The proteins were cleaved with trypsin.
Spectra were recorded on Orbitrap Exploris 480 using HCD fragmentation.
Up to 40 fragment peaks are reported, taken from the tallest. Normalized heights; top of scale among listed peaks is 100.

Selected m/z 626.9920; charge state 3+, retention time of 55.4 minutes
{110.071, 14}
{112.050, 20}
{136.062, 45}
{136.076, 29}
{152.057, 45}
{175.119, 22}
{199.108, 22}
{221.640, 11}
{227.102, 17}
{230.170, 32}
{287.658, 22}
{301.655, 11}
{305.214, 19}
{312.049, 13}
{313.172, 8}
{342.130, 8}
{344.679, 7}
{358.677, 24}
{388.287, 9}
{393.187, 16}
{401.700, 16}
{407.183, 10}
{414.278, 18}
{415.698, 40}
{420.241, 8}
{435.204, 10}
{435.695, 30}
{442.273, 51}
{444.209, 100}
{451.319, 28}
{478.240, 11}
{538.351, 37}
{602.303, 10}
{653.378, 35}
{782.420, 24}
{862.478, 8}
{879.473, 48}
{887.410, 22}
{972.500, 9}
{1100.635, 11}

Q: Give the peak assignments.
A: 110.071 = immonium H | 199.108 = internal-PE-CO | 221.640 = b1 2+ | 227.102 = internal-PE | 301.655 = b2 2+ | 305.214 = tag ion | 342.130 = internal-PED | 358.677 = b3 2+ | 407.183 = b4-NH3 2+ | 414.278 = a1 | 415.698 = b4 2+ | 435.204 = b5-H2O 2+ | 435.695 = b5-NH3 2+ | 442.273 = b1 | 444.209 = b5 2+ | 451.319 = y1 | 538.351 = y2 | 602.303 = b2 | 653.378 = y3 | 782.420 = y4 | 879.473 = y5 | 887.410 = b5

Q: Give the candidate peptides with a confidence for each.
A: (+304.21)-HC(+57.02)NNGIPEDSK(+304.21) (confidence 99%)

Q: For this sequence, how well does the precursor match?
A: Using the theoretical m/z of 626.9923, one obtains an error of -0.5 ppm.